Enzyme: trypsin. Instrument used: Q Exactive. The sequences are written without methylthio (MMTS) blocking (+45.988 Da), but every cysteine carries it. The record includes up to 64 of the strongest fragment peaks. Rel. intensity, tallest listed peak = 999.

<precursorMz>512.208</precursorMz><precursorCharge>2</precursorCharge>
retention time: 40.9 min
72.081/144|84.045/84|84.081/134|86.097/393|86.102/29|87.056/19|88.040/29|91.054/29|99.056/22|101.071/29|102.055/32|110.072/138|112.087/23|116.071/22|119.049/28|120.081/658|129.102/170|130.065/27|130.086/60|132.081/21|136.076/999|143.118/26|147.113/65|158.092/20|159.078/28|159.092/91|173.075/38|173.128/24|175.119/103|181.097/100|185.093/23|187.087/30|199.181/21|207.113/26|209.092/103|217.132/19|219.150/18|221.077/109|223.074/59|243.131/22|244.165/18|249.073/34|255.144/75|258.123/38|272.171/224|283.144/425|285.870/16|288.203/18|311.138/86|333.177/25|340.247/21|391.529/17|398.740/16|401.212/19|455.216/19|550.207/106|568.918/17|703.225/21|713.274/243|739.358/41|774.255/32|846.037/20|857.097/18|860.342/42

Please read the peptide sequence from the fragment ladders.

The precursor sits at m/z 512.208 with charge 2+, so the neutral mass is 1022.401 Da.

y ions in order from the C-terminus, measured from water plus a proton (19.018):
y1 175.119: +156.101 = R
y2 272.171: +97.052 = P
y3 401.212: +129.041 = E
y4 550.207: +148.995 = C(+45.99)
y5 713.274: +163.067 = Y
y6 860.342: +147.068 = F
Interval from the last y ion to the full peptide (MH+): 163.07 = Y

Result: YFYCEPR, 1022.399 Da (calculated).

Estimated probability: 99%
Labelled peaks:
| m/z | ion |
|---|---|
| 84.045 | imm E-H2O |
| 102.055 | imm E |
| 112.087 | imm R-NH3 |
| 120.081 | imm F |
| 136.076 | imm Y |
| 158.092 | y1-NH3 |
| 175.119 | y1 |
| 255.144 | y2-NH3 |
| 272.171 | y2 |
| 283.144 | a2 |
| 311.138 | b2 |
| 401.212 | y3 |
| 550.207 | y4 |
| 713.274 | y5 |
| 860.342 | y6 |